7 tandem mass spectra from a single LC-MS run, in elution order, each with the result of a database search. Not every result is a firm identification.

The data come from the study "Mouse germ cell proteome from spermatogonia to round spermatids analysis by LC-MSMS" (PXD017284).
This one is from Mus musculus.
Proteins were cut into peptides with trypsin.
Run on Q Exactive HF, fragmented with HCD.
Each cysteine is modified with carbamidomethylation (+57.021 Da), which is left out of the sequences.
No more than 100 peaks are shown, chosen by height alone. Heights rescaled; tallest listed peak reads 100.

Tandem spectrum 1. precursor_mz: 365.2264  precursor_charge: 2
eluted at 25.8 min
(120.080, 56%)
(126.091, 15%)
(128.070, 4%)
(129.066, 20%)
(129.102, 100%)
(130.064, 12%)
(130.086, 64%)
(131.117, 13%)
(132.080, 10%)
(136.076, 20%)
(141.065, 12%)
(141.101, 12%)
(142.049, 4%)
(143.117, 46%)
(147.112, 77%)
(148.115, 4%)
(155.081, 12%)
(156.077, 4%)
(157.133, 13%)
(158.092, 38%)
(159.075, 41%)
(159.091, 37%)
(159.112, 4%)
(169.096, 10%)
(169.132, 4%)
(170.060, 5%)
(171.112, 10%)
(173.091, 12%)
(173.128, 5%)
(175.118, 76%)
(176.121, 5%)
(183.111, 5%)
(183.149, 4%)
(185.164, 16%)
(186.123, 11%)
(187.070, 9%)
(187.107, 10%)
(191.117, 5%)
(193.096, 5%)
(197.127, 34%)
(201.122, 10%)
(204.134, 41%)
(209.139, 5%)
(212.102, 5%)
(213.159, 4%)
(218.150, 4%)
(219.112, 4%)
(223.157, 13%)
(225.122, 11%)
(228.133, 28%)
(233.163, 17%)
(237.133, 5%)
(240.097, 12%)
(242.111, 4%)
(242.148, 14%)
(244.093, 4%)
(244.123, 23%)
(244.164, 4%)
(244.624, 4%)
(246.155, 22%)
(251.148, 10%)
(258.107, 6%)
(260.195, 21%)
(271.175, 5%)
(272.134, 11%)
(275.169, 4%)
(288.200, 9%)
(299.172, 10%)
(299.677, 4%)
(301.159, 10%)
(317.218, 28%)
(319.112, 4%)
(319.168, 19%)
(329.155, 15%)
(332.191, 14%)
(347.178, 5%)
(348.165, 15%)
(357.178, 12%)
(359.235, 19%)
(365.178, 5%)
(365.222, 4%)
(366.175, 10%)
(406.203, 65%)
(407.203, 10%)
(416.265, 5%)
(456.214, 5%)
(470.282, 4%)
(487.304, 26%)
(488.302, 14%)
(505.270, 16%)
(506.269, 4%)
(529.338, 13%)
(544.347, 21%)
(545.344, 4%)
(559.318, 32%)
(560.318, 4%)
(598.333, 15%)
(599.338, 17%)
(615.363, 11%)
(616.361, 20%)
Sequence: unidentified

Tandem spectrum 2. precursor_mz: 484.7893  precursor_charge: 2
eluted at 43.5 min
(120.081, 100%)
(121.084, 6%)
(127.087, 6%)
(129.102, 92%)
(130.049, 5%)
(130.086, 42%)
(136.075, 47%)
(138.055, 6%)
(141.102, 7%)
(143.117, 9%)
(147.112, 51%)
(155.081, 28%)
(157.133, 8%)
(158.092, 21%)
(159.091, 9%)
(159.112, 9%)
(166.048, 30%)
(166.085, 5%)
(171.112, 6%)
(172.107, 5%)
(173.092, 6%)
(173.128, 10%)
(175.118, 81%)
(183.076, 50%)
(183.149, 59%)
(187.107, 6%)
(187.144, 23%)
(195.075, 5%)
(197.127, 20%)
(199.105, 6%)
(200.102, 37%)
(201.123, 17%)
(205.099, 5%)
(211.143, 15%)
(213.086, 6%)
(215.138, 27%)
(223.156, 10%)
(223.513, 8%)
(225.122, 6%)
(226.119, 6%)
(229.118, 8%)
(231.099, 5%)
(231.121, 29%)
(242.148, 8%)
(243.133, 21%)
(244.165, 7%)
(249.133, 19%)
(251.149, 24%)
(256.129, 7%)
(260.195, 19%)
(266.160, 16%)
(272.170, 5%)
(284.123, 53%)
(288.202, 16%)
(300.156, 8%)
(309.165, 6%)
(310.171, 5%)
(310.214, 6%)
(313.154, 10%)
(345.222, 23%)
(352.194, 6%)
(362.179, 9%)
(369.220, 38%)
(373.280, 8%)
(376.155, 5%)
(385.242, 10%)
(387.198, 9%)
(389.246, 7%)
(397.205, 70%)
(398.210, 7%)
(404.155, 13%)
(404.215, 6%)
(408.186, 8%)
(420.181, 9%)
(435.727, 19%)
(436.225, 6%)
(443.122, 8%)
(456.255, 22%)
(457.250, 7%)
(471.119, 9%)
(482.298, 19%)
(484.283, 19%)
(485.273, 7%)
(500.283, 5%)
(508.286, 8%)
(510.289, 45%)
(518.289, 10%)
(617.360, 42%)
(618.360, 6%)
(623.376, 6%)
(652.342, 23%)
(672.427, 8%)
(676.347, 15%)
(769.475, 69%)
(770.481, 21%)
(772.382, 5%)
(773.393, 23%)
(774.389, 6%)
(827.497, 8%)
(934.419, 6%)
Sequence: AQPGELILK
Reliability: likely, 70%
Ion assignments: 147.112 is y1, 260.195 is y2, 373.280 is y3, 672.427 is y6, 769.475 is y7, 385.242 is y7²⁺, 200.102 is b2, 129.102 is y1-H2O, 130.086 is y1-NH3, 183.076 is b2-NH3, 172.107 is a2, 770.481 is y7 isotope

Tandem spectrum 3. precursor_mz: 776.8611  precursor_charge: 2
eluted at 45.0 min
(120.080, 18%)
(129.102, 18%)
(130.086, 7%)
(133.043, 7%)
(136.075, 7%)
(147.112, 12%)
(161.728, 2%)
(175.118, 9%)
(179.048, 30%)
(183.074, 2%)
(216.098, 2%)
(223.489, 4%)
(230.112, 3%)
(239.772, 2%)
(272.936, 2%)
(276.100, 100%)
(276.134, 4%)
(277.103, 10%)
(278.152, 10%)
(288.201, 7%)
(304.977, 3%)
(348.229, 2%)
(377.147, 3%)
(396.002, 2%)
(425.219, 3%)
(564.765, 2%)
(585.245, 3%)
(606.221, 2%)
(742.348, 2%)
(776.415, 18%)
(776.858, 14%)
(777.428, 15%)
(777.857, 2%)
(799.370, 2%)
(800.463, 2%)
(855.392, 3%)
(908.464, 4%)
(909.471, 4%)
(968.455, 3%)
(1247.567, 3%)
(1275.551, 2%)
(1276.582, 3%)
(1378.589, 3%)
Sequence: TQQDRPEICFMK
Reliability: probable, 95%
Chemical formula: C65H105N19O21S2; Explained intensity: 27%; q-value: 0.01
Ion assignments: 147.112 is y1, 278.152 is y2, 425.219 is y3, 585.245 is y4, 230.112 is b2, 855.392 is b7, 129.102 is y1-H2O, 130.086 is y1-NH3, 776.858 is p²⁺, 120.080 is imm. F, 133.043 is imm. C(cam)

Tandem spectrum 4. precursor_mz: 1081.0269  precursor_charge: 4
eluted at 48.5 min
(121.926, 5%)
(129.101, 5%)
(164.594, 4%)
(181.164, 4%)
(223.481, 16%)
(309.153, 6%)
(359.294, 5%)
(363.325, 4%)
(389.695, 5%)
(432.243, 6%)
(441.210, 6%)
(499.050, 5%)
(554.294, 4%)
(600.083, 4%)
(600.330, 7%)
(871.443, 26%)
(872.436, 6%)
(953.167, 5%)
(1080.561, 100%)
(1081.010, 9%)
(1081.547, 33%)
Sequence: none found

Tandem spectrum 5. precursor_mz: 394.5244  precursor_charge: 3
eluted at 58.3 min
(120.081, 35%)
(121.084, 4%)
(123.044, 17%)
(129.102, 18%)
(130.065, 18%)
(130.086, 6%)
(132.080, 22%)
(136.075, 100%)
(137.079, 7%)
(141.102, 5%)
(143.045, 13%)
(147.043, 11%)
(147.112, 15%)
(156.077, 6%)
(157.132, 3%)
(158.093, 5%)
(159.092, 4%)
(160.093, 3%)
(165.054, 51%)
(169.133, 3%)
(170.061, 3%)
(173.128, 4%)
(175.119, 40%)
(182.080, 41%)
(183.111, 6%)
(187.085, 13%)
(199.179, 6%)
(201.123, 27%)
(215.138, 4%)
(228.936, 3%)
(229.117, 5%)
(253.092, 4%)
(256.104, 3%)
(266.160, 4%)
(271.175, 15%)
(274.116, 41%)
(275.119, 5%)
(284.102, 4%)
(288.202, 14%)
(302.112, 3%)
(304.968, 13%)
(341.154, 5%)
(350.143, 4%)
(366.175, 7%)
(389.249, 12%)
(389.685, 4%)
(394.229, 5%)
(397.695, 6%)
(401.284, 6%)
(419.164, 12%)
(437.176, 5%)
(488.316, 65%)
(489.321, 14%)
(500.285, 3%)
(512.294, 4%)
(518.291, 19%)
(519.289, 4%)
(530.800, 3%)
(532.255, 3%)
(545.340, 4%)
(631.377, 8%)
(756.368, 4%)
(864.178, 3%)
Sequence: none found

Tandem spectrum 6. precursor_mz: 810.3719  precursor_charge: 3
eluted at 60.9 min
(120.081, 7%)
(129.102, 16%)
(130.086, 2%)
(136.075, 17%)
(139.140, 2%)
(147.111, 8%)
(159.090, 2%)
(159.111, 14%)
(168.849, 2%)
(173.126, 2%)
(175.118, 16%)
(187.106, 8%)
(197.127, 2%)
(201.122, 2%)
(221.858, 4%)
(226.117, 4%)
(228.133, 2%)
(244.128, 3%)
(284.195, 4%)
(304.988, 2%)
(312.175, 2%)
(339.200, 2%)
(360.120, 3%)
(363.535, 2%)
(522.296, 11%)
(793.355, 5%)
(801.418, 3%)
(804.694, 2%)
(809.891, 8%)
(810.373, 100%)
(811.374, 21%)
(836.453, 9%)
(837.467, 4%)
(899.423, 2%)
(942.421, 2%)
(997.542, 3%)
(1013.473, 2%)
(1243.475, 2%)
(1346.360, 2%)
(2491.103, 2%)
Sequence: none found

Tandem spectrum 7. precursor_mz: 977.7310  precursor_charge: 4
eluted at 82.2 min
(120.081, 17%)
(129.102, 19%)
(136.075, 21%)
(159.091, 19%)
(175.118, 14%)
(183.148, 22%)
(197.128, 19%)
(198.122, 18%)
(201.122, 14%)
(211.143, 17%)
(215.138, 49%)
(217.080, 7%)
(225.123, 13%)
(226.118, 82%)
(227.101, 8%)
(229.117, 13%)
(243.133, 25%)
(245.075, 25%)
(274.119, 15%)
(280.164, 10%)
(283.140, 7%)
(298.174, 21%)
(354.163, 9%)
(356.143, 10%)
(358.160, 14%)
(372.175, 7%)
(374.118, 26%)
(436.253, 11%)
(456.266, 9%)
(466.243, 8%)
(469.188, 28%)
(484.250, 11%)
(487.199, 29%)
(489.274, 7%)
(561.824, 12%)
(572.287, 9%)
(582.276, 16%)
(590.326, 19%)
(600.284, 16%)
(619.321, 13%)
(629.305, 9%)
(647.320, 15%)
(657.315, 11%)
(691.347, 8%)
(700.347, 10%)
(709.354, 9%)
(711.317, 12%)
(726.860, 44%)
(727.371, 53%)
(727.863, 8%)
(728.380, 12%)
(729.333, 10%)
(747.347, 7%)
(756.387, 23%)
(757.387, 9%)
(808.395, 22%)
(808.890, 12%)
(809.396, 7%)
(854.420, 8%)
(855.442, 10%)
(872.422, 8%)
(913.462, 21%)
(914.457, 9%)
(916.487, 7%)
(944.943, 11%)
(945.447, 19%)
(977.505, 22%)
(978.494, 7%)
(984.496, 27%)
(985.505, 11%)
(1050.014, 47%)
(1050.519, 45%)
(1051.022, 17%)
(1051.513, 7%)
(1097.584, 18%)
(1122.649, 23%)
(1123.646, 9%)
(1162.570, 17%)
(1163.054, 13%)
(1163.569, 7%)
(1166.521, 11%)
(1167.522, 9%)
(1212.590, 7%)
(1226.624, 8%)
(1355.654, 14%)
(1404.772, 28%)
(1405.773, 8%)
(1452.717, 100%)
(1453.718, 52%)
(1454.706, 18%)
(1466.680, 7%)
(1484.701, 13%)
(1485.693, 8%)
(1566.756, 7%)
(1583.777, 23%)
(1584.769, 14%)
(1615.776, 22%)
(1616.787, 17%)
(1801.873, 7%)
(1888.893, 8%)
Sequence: none found